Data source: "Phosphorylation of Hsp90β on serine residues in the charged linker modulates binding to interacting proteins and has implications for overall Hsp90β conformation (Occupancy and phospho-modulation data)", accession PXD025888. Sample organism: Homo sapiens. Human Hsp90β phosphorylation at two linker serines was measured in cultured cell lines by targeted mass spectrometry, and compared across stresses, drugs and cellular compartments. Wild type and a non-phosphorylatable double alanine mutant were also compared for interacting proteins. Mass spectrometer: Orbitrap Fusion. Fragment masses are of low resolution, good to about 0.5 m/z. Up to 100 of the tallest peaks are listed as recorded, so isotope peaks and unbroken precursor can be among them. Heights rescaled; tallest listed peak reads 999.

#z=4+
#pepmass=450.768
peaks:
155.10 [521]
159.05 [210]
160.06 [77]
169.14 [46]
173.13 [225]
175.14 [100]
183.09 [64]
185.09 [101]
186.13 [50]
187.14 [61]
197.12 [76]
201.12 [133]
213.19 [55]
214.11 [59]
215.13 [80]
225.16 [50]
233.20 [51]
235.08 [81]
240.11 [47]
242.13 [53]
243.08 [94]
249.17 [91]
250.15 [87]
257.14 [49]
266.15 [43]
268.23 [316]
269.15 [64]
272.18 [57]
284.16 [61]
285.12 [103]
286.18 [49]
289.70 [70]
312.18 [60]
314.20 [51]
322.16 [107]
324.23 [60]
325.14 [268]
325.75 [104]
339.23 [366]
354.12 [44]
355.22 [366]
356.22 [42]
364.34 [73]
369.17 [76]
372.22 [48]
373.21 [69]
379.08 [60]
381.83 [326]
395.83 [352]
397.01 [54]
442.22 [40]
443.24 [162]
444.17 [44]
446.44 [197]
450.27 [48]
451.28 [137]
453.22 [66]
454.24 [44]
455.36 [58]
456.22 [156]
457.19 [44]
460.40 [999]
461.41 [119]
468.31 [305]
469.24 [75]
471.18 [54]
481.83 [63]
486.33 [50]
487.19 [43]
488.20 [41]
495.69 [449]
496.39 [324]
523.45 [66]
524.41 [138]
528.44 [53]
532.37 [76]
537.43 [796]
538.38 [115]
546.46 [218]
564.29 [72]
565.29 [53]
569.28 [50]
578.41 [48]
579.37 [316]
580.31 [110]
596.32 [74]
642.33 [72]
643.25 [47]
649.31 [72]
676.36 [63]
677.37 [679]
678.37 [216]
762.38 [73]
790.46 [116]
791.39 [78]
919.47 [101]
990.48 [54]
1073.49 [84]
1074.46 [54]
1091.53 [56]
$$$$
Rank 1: YLR(+10.01)PHLEATLQLSLK(+8.01) (0.99)
Modifications: a heavy SILAC label on R3 and a heavy SILAC label on K15; Intensity explained: 53%; Bond coverage: 11 of 14; Organism: Homo sapiens; Order not shown by the fragments: Y1-R3, P4-H5
Fragment matches:
155.10 y1
249.17 a2
268.23 y2
339.23 b5++
355.22 y3
356.22 y3 M+1
395.83 b6++
443.24 b3
444.17 b3 M+1
446.44 precursor-H2O++++
460.40 b7++
468.31 y4
469.24 y4 M+1
495.69 b8++
537.43 b9-H2O++
546.46 b9++
579.37 y5-NH3
580.31 y5-NH3 M+1
596.32 y5
677.37 b5
678.37 b5 M+1
790.46 b6
919.47 b7
990.48 b8
1091.53 b9